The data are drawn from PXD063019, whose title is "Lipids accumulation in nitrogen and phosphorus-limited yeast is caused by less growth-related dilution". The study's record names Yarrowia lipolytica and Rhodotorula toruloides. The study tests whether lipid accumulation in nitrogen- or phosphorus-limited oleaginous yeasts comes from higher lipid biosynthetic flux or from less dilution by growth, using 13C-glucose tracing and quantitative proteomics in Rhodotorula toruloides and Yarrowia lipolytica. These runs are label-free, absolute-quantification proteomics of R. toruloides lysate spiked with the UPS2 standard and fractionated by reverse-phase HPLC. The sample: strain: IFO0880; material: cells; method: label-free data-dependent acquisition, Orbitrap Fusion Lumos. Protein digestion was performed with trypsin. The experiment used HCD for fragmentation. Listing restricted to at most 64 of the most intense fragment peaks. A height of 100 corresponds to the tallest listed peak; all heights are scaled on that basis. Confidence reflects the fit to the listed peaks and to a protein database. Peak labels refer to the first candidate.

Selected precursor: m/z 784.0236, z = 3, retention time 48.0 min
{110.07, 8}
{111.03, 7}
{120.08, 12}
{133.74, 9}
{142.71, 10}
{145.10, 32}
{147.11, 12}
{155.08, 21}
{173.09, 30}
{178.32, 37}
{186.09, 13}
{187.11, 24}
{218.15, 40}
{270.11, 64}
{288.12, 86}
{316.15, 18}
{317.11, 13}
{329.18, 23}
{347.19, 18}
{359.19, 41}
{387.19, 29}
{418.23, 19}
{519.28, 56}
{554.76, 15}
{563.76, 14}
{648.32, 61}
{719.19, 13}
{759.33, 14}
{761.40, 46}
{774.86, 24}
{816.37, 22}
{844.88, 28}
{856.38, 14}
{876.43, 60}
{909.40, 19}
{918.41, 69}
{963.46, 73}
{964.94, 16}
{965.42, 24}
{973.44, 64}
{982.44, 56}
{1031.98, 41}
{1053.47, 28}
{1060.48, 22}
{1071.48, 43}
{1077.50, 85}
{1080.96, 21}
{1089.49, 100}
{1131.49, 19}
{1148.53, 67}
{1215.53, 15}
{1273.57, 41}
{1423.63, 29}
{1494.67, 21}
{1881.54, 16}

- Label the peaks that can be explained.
  y1 +K 147.11
y2 +A 218.15
y3 +E 347.19
y4 +A 418.23
y5 +T 519.28
y6 +E 648.32
y7 +L 761.40
y8 +D 876.43
y9 +S 963.46
y10 +N 1077.50
y11 +A 1148.53
y14 +GSM 1423.63
y15 +A 1494.67
y16^2+ +H 816.37
y17^2+ +G 844.88
y18^2+ +F 918.41
y19^2+ +Q 982.44
y20^2+ +V 1031.98
y21^2+ +D 1089.49
b2 +AT 173.09
b3 +D 288.12
b4 +V 387.19
b11 1071.48
b13 +MA 1273.57
y3-18 329.18
y6-17^2+ 316.15
y10-17 1060.48
y18-18^2+ 909.40
y19-18^2+ 973.44
y21-17^2+ 1080.96
y22-17^2+ 1131.49
b2-18 155.08
b3-18 270.11
b11-18 1053.47
a2 145.10
a4 359.19
internal-AN 186.09
internal-NSD 317.11
imm. H 110.07
imm. F 120.08

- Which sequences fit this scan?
  1. ATDVQFGHAGSMANSDLETAEAK (very high, 99%)

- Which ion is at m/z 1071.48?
  m/z: 1071.48 | Ion: b11 | Description: the first 11 residues (ATDVQFGHAGS), charge 1+

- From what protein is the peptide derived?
  ATP citrate synthase (Rt10032_c10g4086, A0A511KI61, Rhodotorula toruloides), residues 818 to 840 (other genes whose proteins hold it: 3).

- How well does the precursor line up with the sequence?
  m/z calculated: 784.0254. Resulting error: -2.3 ppm.